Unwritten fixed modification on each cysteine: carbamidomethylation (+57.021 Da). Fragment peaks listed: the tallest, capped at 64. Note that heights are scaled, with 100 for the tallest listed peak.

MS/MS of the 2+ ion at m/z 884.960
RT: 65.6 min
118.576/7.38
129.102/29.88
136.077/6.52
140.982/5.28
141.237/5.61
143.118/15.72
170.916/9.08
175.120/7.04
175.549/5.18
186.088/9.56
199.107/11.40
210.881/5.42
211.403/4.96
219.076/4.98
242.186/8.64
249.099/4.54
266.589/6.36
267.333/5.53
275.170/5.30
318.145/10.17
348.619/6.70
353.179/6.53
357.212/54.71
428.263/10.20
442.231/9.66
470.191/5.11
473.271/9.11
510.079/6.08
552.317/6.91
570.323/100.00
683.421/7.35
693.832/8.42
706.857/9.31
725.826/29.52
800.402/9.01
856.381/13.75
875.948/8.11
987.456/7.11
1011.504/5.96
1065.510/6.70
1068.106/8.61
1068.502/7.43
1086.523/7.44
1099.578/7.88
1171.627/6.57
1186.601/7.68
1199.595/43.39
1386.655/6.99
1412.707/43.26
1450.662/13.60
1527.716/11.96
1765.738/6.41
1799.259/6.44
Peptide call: KIDPESGMEVLPPTGAK (99%)
Molecular formula: C77H129N19O26S; Calculated mass: 1767.9077 Da; Cleavages seen: 9 of 16; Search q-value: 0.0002; Observed mass: 1767.905 Da
Interpreted peaks: 275.170 y3, 473.271 y5, 570.323 y6, 1099.578 y11, 1186.601 y12, 1412.707 y14, 706.857 y14++, 1527.716 y15, 242.186 b2, 357.212 b3, 987.456 b9, 1086.523 b10, 1199.595 b11, 129.102 y1-H2O, 552.317 y6-H2O, 1068.502 b10-H2O, 875.948 precursor-H2O++, 199.107 PT internal, 353.179 PPTG internal

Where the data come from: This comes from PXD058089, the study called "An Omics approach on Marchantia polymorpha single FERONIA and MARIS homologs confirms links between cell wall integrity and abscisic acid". Species sampled: Marchantia polymorpha. Recorded for this sample: run type: fraction series; material: thallus with rhizoids; pooled conditions: Tak-1, Tak-2, Mpfer-1, Mpmri-1; extract: strong cation exchange fractionation; fraction: SCX fraction 6. Cleaved with trypsin. Tandem mass spectra were obtained on Q Exactive Plus by means of HCD fragmentation.